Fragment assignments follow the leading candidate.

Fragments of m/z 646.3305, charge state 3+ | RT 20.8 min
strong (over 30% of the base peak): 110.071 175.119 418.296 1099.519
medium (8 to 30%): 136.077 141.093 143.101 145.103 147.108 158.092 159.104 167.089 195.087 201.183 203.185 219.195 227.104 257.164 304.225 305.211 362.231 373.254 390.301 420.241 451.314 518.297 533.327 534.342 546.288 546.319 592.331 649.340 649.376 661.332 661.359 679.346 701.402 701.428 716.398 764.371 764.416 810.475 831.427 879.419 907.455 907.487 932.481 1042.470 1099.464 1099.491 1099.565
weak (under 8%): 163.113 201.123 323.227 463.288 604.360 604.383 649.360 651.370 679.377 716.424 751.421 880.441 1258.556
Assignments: y1 +R 175.119; y3 +VV 373.254; y5 +FE 649.360; y7 +DD 879.419; y8 +Y 1042.470; y9 +G 1099.519; b1 +(itraq8)-L 418.296; b4 +PEG 701.402; y1-NH3 158.092; y2-NH3 257.164; a1 390.301; immonium H 110.071; immonium Y 136.077; tag ion 305.211
Putative peptide: (itraq8)-LPEGHGYDDFEVVR
Confidence in the match: 99%
Elemental formula: C80[13C]7H129N22[15N]O27
Error: +3.3 ppm
Protein's organism: Arachis hypogaea
Measured neutral mass: 1935.970 Da

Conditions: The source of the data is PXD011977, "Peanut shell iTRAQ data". Organism of origin: Arachis hypogaea. Recorded for this sample: run type: fraction series; material: shell; extract: high-pH reversed-phase peptide fraction; itraq channels: mixed treatment conditions. The sample was digested using trypsin. Source instrument: TripleTOF 5600.